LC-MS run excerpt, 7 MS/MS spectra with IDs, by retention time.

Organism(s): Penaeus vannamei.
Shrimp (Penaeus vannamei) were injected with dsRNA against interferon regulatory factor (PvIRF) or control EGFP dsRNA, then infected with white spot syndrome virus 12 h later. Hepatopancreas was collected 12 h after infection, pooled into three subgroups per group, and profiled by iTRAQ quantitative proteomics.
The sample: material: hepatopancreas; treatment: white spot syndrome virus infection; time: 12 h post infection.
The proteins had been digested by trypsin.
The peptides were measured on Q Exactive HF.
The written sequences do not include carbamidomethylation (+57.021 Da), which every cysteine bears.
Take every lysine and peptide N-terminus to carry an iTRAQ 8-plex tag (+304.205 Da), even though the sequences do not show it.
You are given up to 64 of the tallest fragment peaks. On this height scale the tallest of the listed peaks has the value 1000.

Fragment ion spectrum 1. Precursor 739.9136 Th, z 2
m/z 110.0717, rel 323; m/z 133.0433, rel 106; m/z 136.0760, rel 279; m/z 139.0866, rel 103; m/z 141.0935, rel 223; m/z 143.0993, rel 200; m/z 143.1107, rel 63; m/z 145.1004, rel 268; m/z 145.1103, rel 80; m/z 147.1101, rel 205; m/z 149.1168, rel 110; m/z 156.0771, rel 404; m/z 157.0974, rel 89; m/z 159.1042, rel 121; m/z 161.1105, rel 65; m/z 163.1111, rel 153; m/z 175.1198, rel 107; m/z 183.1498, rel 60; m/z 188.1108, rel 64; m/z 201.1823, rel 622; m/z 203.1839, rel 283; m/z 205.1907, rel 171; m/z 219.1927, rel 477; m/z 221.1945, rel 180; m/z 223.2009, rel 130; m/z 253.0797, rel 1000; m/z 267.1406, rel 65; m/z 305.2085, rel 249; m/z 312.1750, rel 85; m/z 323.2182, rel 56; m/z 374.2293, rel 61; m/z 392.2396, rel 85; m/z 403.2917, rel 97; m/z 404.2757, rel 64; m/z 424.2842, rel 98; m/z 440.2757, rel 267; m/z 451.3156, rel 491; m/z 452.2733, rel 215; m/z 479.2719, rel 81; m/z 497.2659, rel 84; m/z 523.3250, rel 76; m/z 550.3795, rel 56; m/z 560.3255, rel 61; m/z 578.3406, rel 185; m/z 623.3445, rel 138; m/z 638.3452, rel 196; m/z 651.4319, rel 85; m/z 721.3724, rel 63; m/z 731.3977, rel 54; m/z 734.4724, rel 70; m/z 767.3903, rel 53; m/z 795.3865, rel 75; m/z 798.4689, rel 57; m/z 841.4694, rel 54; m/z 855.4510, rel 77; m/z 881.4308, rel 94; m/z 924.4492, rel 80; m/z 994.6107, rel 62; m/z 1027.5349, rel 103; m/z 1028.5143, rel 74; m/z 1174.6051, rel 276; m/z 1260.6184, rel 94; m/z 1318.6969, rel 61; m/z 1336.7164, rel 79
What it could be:
1. FADENFK (confidence 90%)
Modified residues: only the fixed ones; Explained intensity: 15%; Protein: Peptidyl-prolyl cis-trans isomerase (C7M84_000601, A0A3R7N980); Taxon: Penaeus vannamei
Ion assignments: {"a1+": 424.2842, "y1+": 451.3156, "b1+": 452.2733, "b2+": 523.3250, "b3+": 638.3452, "precursor-NH3++": 731.3977, "b4+": 767.3903, "y4+": 841.4694, "b5+": 881.4308, "y6+": 1027.5349, "b6+": 1028.5143}

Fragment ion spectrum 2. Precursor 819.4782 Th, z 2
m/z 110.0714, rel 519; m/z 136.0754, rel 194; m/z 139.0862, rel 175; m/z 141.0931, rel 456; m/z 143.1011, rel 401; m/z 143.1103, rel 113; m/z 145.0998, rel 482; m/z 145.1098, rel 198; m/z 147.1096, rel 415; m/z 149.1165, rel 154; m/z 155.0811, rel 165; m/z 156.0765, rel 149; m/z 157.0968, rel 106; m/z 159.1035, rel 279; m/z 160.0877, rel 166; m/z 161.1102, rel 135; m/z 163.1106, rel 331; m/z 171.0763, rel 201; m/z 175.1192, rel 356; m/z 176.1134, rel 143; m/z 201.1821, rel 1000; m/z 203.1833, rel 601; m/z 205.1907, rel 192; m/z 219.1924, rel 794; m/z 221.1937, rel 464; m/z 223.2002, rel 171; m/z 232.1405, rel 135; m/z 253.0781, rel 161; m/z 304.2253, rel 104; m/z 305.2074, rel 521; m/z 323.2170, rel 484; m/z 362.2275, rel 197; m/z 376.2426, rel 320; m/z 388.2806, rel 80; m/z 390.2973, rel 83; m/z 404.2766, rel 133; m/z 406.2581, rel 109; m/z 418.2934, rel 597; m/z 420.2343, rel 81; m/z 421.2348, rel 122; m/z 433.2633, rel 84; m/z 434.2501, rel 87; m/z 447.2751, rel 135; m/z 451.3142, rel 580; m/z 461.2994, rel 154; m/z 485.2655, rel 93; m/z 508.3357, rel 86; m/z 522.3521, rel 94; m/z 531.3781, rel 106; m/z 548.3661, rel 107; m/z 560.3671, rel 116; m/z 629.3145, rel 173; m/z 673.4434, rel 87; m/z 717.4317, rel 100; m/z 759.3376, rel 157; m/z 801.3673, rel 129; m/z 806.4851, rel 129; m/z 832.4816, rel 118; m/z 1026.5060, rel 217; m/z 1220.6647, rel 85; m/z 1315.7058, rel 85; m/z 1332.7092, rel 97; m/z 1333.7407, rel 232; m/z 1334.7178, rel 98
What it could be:
1. LIADDHFAK (confidence 99%)
Modified residues: only the fixed ones; Explained intensity: 16%
Ion assignments: {"immonium H": 110.0714, "a1+": 390.2973, "b1+": 418.2934, "y1+": 451.3142, "b6++": 485.2655, "y2+": 522.3521, "b2+": 531.3781, "b4+": 717.4317, "y4+": 806.4851, "y8+": 1220.6647}

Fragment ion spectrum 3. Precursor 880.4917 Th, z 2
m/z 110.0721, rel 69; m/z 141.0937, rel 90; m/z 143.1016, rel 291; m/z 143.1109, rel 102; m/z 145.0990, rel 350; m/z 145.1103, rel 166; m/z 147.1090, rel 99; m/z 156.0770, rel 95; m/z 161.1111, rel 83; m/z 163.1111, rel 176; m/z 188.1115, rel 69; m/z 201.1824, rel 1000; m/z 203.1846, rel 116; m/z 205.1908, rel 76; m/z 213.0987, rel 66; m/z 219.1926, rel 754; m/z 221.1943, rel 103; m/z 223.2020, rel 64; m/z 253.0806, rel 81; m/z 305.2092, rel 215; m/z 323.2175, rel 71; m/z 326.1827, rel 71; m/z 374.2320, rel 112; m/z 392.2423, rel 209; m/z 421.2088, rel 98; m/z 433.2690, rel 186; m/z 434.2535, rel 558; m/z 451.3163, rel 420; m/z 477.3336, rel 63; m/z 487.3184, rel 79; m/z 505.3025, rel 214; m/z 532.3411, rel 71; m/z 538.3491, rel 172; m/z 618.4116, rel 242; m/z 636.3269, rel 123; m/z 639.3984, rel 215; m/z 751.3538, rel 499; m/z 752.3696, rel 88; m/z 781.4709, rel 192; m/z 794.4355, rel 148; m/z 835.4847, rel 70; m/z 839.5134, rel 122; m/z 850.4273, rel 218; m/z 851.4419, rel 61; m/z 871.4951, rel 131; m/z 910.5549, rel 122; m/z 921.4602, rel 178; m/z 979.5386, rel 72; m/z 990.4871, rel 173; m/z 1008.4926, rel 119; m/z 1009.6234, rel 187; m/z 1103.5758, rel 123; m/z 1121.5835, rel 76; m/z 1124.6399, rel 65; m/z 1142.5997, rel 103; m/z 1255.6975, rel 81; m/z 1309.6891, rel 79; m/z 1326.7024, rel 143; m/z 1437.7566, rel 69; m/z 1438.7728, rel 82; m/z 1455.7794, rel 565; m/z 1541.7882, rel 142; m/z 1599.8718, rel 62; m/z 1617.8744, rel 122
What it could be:
1. EAMDVASITSK (confidence 99%)
Modified residues: only the fixed ones; Explained intensity: 36%; Protein: Replication protein A subunit (C7M84_021125, A0A423SAB9); Taxon: Penaeus vannamei
Ion assignments: {"whole tag": 305.2092, "b1+": 434.2535, "y1+": 451.3163, "y2+": 538.3491, "b3+": 636.3269, "y3+": 639.3984, "b4+": 751.3538, "y5+": 839.5134, "b5+": 850.4273, "precursor-H2O++": 871.4951, "y6+": 910.5549, "b6+": 921.4602, "b7-H2O+": 990.4871, "b7+": 1008.4926, "y7+": 1009.6234, "b8-H2O+": 1103.5758, "b8+": 1121.5835, "y8+": 1124.6399, "y9+": 1255.6975, "y10-NH3+": 1309.6891, "y10+": 1326.7024}

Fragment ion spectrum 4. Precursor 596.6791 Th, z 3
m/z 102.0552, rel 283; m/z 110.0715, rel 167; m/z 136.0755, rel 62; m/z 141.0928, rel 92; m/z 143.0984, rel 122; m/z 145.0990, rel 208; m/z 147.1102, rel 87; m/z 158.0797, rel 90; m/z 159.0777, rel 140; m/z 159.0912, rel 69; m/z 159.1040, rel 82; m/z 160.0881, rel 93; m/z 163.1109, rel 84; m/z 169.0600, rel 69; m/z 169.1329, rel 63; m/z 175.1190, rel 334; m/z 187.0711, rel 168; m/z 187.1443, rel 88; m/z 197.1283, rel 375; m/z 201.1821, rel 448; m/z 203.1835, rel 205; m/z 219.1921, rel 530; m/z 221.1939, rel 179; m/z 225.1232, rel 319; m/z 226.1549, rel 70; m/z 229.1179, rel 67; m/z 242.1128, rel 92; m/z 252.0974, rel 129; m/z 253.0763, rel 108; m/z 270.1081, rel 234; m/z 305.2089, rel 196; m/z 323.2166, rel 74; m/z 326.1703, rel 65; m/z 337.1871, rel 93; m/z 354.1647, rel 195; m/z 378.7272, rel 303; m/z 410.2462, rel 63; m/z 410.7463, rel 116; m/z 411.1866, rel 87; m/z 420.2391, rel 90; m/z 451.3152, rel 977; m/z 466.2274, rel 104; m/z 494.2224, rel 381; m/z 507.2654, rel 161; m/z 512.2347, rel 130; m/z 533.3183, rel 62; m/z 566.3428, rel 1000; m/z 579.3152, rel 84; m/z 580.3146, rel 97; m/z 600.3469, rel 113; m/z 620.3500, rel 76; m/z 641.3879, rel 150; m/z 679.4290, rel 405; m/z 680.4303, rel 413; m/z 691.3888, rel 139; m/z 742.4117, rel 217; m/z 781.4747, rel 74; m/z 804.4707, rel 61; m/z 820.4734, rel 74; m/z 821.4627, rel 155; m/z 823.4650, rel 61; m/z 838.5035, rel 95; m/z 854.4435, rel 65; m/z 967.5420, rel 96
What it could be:
1. SDLAIIDRPNTLR (confidence 90%)
Modified residues: only the fixed ones; Explained intensity: 17%; Protein: Lectin A isoform 1 (C7M84_010519, A0A3R7M3U8); Taxon: Penaeus vannamei
Ion assignments: {"y1+": 175.1190, "whole tag": 305.2089, "y6++": 378.7272, "b2+": 507.2654, "y5+": 600.3469, "b3+": 620.3500, "y11++": 641.3879, "b4+": 691.3888, "b11-NH3++": 742.4117, "b5+": 804.4707, "y7-NH3+": 854.4435, "y8-NH3+": 967.5420}

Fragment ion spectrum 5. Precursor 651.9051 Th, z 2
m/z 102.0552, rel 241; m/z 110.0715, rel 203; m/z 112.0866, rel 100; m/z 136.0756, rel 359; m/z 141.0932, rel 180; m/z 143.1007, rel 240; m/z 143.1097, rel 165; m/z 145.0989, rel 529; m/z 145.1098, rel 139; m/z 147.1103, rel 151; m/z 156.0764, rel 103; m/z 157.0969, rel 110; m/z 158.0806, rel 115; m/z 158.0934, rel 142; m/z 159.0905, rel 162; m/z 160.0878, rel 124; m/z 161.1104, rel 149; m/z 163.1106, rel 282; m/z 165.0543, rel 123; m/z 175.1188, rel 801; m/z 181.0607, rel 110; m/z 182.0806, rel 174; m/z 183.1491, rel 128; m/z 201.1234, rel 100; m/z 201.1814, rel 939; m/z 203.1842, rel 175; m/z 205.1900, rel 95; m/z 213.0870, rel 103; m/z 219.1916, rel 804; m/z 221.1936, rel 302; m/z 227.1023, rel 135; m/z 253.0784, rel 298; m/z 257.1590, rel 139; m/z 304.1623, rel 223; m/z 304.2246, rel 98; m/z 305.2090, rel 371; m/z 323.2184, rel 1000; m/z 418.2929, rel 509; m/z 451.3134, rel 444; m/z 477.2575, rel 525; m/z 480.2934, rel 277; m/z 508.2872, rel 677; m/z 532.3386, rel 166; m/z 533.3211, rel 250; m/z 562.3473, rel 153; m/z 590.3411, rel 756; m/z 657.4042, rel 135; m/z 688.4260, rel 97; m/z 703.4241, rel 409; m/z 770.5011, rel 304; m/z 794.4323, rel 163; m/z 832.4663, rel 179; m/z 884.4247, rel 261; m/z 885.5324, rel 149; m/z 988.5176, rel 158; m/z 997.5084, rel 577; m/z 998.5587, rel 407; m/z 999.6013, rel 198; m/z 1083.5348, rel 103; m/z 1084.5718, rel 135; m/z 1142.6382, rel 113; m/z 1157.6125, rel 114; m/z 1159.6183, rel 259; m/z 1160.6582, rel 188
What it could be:
1. LDIGGVVIGR (confidence 98%)
Modified residues: only the fixed ones; Explained intensity: 16%
Ion assignments: {"immonium R-NH3": 112.0866, "y1-NH3+": 158.0934, "y1+": 175.1188, "b1+": 418.2929, "b2+": 533.3211, "y7+": 657.4042, "b4+": 703.4241, "y8+": 770.5011, "y9+": 885.5324}

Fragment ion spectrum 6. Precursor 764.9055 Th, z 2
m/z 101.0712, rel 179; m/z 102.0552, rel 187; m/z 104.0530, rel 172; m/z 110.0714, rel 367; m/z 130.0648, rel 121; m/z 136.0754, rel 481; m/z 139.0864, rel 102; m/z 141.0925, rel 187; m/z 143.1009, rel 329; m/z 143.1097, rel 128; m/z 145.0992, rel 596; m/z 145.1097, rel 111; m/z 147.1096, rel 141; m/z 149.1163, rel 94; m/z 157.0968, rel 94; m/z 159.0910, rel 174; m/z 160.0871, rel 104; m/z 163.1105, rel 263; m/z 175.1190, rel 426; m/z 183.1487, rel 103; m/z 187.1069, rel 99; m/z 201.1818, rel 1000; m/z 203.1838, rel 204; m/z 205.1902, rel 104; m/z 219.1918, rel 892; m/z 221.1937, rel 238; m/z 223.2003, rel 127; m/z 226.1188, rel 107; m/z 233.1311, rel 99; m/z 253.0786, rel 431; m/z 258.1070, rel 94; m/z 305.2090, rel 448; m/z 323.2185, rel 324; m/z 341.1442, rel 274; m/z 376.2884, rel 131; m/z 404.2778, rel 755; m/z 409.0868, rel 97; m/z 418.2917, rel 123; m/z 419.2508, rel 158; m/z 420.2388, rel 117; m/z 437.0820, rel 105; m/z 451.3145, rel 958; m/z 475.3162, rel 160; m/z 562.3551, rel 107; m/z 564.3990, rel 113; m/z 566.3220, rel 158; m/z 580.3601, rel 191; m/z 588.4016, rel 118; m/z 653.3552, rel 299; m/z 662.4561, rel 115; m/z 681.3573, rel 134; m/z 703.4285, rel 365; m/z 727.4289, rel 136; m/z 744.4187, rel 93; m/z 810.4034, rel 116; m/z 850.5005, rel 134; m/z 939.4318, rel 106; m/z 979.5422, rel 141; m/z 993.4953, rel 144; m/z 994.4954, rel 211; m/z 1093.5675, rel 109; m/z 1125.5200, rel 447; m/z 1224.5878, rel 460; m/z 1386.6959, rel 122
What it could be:
1. VWEEYLTER (confidence 99%)
Modified residues: only the fixed ones; Explained intensity: 21%; Protein: Uncharacterized protein (C7M84_007436, A0A3R7STA3); Taxon: Penaeus vannamei
Ion assignments: {"immonium E": 102.0552, "immonium Y": 136.0754, "immonium W": 159.0910, "y1+": 175.1190, "a1+": 376.2884, "b1+": 404.2778, "a2+": 562.3551, "y5+": 681.3573, "y6+": 810.4034, "y7+": 939.4318, "b5-H2O+": 993.4953, "y8+": 1125.5200}

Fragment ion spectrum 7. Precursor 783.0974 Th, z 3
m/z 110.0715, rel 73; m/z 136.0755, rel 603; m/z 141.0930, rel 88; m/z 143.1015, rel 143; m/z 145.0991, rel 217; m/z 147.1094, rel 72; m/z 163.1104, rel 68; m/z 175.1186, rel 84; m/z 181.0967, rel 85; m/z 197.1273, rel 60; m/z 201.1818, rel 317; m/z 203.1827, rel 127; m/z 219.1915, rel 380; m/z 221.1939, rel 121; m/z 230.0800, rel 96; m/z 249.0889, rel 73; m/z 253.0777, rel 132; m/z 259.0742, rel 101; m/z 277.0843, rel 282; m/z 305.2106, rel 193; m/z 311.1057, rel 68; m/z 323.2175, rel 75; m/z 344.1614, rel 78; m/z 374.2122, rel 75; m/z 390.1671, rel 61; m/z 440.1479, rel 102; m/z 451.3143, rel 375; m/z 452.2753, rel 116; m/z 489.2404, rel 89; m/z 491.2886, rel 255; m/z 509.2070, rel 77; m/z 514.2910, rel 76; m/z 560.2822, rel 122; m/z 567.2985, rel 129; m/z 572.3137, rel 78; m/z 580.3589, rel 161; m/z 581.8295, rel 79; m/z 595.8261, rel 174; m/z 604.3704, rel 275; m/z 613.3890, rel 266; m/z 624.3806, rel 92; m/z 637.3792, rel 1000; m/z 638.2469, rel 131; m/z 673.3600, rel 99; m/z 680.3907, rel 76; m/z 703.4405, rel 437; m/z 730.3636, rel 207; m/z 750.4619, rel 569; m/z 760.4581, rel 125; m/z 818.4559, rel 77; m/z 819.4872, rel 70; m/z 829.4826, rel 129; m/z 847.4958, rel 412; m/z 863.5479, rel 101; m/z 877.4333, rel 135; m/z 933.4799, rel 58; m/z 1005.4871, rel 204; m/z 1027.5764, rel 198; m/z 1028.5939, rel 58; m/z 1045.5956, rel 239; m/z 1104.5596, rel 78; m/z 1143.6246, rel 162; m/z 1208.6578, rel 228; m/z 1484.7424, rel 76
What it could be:
1. WLVGSPTYM(ox)EILGEK (confidence 99%)
Modified residues: oxidation on M9; Explained intensity: 57%; Protein: Leucine rich repeat only protein 3 (A0A2R3SJZ5); Taxon: Penaeus vannamei
Ion assignments: {"immonium Y": 136.0755, "int(M(ox)E-CO)": 249.0889, "int(M(ox)E-H2O)": 259.0742, "int(M(ox)E)": 277.0843, "whole tag": 305.2106, "int(YM(ox))": 311.1057, "int(M(ox)EI)": 390.1671, "int(YM(ox)E)": 440.1479, "y1+": 451.3143, "b1+": 491.2886, "int(PTYM(ox))": 509.2070, "y2+": 580.3589, "b2+": 604.3704, "y3+": 637.3792, "int(PTYM(ox)E)": 638.2469, "b3+": 703.4405, "y4+": 750.4619, "b4+": 760.4581, "b5-H2O+": 829.4826, "b5+": 847.4958, "y5+": 863.5479, "b7-H2O+": 1027.5764, "b7+": 1045.5956, "b8+": 1208.6578, "b10+": 1484.7424}
Another precursor seems to contribute: FIDLKPPYYYGGLSTEIADQAR/4 at m/z 782.17, with y1+ 175.1186, y3+ 374.2122, y4+ 489.2404, y6+ 673.3600, b3+ 680.3907